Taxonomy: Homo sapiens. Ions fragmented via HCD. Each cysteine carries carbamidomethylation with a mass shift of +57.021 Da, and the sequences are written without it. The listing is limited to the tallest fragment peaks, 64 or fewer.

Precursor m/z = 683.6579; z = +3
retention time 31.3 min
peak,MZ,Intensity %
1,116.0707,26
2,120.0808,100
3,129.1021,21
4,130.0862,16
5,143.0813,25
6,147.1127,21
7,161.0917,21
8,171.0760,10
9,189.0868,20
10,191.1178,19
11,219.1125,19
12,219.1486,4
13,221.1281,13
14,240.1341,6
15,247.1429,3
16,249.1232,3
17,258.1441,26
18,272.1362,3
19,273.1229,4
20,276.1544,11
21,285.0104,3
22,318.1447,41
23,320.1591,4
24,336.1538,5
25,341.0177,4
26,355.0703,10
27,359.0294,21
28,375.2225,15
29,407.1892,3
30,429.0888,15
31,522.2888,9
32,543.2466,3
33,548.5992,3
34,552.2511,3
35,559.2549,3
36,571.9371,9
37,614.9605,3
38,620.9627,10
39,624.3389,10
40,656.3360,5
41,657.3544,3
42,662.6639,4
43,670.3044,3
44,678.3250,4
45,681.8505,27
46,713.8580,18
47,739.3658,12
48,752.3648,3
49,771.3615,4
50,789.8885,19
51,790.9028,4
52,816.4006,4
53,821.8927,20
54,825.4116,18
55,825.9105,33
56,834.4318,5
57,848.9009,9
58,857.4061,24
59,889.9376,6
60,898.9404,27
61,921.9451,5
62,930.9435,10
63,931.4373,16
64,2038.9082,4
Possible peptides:
#1 STFATDDRKEGM[Oxidation]TAFVEK [near certain, 99%]
Mods: oxidation on M12 | Molecular formula: C87H137N23O32S | Explained intensity: 80% | Species: Homo sapiens
Ions assigned:
147.1127  y1
276.1544  y2
375.2225  y3
522.2888  y4
656.3360  y11^2
713.8580  y12^2
771.3615  y13^2
821.8927  y14^2
857.4061  y15^2
571.9371  y15^3
930.9435  y16^2
620.9627  y16^3
189.0868  b2
336.1538  b3
407.1892  b4
129.1021  y1-H2O
130.0862  y1-NH3
258.1441  y2-H2O
834.4318  y8-CH4SO
624.3389  y11-CH4SO^2
681.8505  y12-CH4SO^2
739.3658  y13-CH4SO^2
789.8885  y14-CH4SO^2
825.4116  y15-CH4SO^2
848.9009  y15-NH3^2
898.9404  y16-CH4SO^2
921.9451  y16-H2O^2
171.0760  b2-H2O
318.1447  b3-H2O
161.0917  a2
191.1178  internal-FA-CO
219.1125  internal-FA
219.1486  internal-FV-CO
221.1281  internal-TF-CO
247.1429  internal-FV
249.1232  internal-TF
272.1362  internal-DR
320.1591  internal-TFA
120.0808  imm. F
825.9105  y15-CH4SO^2+i
931.4373  y16^2+i